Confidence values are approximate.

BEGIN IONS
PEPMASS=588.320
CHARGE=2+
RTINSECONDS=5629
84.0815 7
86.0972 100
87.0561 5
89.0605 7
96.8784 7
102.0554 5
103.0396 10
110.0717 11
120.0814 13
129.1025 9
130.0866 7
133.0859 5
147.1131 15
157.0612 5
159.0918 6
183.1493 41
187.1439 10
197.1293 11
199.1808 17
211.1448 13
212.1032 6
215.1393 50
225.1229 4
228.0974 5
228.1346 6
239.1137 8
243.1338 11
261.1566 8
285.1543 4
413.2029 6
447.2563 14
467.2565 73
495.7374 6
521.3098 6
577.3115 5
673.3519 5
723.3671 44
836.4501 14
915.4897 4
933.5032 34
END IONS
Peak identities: 84.0815 K-NH3 immonium, 86.0972 L/I immonium, 87.0561 N immonium, 102.0554 a1, 120.0814 F immonium, 129.1025 y1-H2O, 130.0866 y1-NH3, 147.1131 y1, 183.1493 IP-CO internal, 211.1448 IP internal, 215.1393 a2, 225.1229 b2-H2O, 228.1346 IN internal, 243.1338 b2, 261.1566 y2, 413.2029 PISD internal, 467.2565 y8^2, 521.3098 y4, 673.3519 PISDFI internal, 723.3671 y6, 836.4501 y7, 915.4897 b8, 933.5032 y8
Potential peptides:
1) EIPISDFINK (99%)
Modified residues: none; Chemical formula: C54H86N12O17; Explained intensity: 78%; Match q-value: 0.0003

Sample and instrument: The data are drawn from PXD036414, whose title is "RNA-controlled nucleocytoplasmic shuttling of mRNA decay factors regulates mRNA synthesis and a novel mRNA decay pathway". In terms of species, the sample is from Saccharomyces cerevisiae. Sample details: treatment: anti-FLAG pull-down (bait Xrn1-FLAG); extract: SDS-PAGE in-gel tryptic digest. Peptides were produced with trypsin as the protease. MS/MS on Q Exactive, fragmentation by HCD.